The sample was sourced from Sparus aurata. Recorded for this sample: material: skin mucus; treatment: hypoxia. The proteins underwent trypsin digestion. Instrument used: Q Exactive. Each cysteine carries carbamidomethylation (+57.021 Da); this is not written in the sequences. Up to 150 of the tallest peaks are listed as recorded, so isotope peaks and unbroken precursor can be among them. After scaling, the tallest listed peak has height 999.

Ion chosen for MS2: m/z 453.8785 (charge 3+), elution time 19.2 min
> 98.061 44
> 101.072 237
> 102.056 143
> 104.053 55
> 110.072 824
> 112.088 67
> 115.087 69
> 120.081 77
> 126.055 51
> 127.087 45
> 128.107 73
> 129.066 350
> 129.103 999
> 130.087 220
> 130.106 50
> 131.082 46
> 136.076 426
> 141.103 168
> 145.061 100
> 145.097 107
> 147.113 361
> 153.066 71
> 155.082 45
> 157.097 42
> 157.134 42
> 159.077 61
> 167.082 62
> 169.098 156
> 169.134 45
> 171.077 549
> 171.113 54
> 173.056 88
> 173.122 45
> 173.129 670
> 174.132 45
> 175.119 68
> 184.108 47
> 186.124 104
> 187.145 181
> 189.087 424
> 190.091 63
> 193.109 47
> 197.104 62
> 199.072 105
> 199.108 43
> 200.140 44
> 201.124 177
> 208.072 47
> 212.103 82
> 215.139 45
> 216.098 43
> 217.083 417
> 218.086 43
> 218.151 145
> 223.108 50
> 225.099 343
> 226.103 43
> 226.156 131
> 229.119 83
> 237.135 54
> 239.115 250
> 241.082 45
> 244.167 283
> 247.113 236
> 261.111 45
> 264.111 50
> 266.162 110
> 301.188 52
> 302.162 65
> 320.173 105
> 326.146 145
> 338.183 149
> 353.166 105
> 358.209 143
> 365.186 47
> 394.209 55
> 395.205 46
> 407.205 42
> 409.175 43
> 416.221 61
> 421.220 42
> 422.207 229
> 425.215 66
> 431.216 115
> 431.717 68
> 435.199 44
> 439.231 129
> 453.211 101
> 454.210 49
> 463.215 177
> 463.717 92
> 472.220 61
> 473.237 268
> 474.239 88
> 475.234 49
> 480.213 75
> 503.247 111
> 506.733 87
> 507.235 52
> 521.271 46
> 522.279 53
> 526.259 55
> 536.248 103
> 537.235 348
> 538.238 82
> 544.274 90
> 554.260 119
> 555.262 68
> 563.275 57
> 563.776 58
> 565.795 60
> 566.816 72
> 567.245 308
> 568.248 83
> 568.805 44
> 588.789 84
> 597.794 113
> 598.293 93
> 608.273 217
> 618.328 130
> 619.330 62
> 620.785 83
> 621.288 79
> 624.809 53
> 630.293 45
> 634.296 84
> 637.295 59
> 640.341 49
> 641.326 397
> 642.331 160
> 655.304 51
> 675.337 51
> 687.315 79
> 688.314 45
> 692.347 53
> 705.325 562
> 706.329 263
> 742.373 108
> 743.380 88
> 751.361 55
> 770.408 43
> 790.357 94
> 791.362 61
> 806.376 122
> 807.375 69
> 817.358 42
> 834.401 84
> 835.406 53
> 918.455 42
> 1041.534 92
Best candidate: TDLSHTPAN[Deamidated]GM[Oxidation]AK
Estimated probability: 99%
Chemical formula: C55H90N16O22S | Theoretical neutral mass: 1358.6136 Da | Precursor mass error: +0.0 ppm | Explained intensity: 49% | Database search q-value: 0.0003 | Measured neutral mass: 1358.614 Da | Order not shown by the fragments: T1-D2, L3-S4
Identified fragments:
104.053 imm(M)
110.072 imm(H)
129.103 y1-H2O
130.087 y1-NH3
130.106 y1-H2O iso1
147.113 y1
189.087 a2
190.091 a2 iso1
199.072 b2-H2O
200.140 y2-H2O
201.124 y2-NH3
217.083 b2
218.086 b2 iso1
218.151 y2
301.188 y3-CH4SO
320.173 internal LSH-H2O
326.146 internal SHT
338.183 internal LSH
353.166 y7++
358.209 y4-CH4SO
365.186 y3
407.205 internal HTPA
422.207 y4
439.231 internal LSHT
453.211 internal DLSH
454.210 internal DLSH iso1
463.215 y9-H2O++
463.717 y9-H2O++ iso1
472.220 y9++
473.237 y5-CH4SO
474.239 y5-CH4SO iso1
506.733 y10-H2O++
507.235 y10-H2O++ iso1
536.248 b5-H2O
537.235 y5
538.238 y5 iso1
544.274 y6-CH4SO
554.260 b5
555.262 b5 iso1
563.275 y11-H2O++
563.776 y11-H2O++ iso1
608.273 y6
620.785 y12-H2O++
621.288 y12-H2O++ iso1
637.295 b6-H2O
641.326 y7-CH4SO
642.331 y7-CH4SO iso1
655.304 b6
705.325 y7
706.329 y7 iso1
742.373 y8-CH4SO
743.380 y8-CH4SO iso1
806.376 y8
807.375 y8 iso1